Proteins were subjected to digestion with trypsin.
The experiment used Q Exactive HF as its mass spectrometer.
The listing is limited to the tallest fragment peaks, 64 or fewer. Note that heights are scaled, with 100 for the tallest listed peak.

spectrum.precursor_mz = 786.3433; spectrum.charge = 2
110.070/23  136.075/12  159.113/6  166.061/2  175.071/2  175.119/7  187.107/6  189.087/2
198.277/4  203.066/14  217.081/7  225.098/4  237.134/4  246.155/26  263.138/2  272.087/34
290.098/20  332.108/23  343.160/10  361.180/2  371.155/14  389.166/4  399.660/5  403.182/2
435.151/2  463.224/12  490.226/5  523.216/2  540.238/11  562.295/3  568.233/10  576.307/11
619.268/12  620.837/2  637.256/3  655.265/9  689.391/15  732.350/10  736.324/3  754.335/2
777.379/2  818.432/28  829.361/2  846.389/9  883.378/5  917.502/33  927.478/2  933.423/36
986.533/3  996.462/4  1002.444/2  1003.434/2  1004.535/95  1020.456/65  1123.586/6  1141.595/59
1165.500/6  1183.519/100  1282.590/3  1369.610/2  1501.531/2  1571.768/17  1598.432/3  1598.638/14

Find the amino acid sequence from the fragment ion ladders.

The precursor has m/z 786.3433 and charge 2+, which gives a neutral mass of 1570.672 Da.

y series read C-terminus first; origin at water plus a proton (19.018):
y1 175.119: +156.101 = R
y2 246.155: +71.036 = A
y3 361.180: +115.025 = D
y4 490.226: +129.046 = E
y5 619.268: +129.042 = E
y6 732.350: +113.082 = L/I
y7 846.389: +114.039 = N
y8 933.423: +87.034 = S
y9 1020.456: +87.033 = S
y10 1183.519: +163.063 = Y
y11 1282.590: +99.071 = V
y12 1369.610: +87.020 = S
Last y ion to MH+: 202.07 = maybe A + M, or D + S; order not shown

Take a proton (1.007) as the start and read the b series from the N-terminus:
b2 203.066: +202.059 = maybe A + M, or D + S; order not shown
b3 290.098: +87.032 = S
b4 389.166: +99.068 = V

Together the steps give [202.059]SVYSSNLEEDAR, with each open stretch written as its mass. L is written for L/I.

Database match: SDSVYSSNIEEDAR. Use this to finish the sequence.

202.059 Da is SD, whose residues add up to 202.059.
Peptide mass: 1570.675 Da (calculated).

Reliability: 0.99
Fragment ions: 1183.519 [y10]; 1020.456 [y9]; 933.423 [y8]; 272.087 [b3-H2O]; 246.155 [y2]; 290.098 [b3]; 203.066 [b2]; 371.155 [b4-H2O]; 619.268 [y5]; 136.075 [imm. Y]; 732.350 [y6]; 846.389 [y7]; 175.119 [y1]; 159.113 [SV-CO internal]; 1165.500 [y10-H2O]; 187.107 [SV internal]; 490.226 [y4]; 389.166 [b4]; 1282.590 [y11]; 361.180 [y3]; 1003.434 [y9-NH3]; 1002.444 [y9-H2O]; 1369.610 [y12]; 175.071 [a2]; 829.361 [y7-NH3]; 263.138 [VY internal]
Probably mixed in: SEDVHSVELIGGSSR, charge 2, m/z 786.38; its peaks: 217.081 [b2]; 332.108 [b3]; 463.224 [y5]; 568.233 [b5]; 576.307 [y6]; 655.265 [b6]; 689.391 [y7]; 754.335 [b7]; 818.432 [y8]; 883.378 [b8]; 917.502 [y9]; 996.462 [b9]; 1004.535 [y10]; 1141.595 [y11]